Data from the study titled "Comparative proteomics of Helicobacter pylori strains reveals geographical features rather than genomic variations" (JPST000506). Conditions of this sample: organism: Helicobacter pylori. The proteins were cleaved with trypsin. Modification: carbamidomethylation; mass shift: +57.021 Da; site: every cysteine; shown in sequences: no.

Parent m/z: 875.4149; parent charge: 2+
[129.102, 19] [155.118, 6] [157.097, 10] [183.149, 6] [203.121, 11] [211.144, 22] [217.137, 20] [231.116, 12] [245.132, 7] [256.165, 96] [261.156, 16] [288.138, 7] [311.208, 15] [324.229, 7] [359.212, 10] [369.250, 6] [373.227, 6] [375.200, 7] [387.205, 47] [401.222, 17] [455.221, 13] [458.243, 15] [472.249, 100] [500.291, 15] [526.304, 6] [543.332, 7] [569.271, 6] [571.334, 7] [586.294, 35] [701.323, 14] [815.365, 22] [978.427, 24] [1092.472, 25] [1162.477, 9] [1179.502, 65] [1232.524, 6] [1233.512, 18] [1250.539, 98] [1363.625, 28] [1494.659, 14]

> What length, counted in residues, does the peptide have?
Residue count: 16.

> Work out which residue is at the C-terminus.
Lysine, written K.

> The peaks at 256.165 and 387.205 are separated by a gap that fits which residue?
Delta = 131.040; match: methionine (M) (residue mass 131.040).

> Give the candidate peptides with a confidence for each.
GVVMIASNYNDNPNNK, almost certain

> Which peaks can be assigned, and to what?
261.156	y2
375.200	y3
472.249	y4
586.294	y5
701.323	y6
815.365	y7
978.427	y8
1092.472	y9
1179.502	y10
1250.539	y11
1363.625	y12
1494.659	y13
157.097	b2
256.165	b3
387.205	b4
500.291	b5
455.221	y4-NH3
569.271	y5-NH3
1162.477	y10-NH3
1232.524	y11-H2O
1233.512	y11-NH3
129.102	a2
359.212	a4
203.121	int(VM-CO)
217.137	int(MI-CO)
231.116	int(VM)
245.132	int(MI)

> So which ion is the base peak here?
m/z 472.249 is y4: the last 4 residues (PNNK), charge 1+.